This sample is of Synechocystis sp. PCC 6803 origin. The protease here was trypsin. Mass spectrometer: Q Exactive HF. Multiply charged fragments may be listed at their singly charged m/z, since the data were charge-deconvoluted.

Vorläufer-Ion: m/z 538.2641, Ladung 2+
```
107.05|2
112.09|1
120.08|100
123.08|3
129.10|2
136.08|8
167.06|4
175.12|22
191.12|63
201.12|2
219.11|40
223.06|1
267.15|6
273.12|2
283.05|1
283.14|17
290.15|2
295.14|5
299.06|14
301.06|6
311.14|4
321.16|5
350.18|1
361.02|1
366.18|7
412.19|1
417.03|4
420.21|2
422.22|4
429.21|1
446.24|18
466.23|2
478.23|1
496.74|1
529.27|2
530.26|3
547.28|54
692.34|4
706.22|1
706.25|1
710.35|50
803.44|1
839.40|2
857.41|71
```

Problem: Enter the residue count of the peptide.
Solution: A total of 9 residues.

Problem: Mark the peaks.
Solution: 175.12 = y1, 290.15 = y2, 446.24 = y4, 547.28 = y5, 710.35 = y6, 857.41 = y7, 429.21 = y7^2, 219.11 = b2, 366.18 = b3, 273.12 = y2-17, 529.27 = y5-18, 530.26 = y5-17, 692.34 = y6-18, 839.40 = y7-18, 420.21 = y7-18^2, 191.12 = a2, 267.15 = int(FF-28), 283.14 = int(FY-28), 295.14 = int(FF), 311.14 = int(FY), 412.19 = int(FYT), 112.09 = immonium R-17, 120.08 = immonium F, 136.08 = immonium Y

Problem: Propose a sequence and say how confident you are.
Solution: AFFYTGVDR (99%)

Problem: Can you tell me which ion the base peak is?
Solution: The ion immonium F gives the peak at m/z 120.08; it corresponds to the immonium ion of phenylalanine.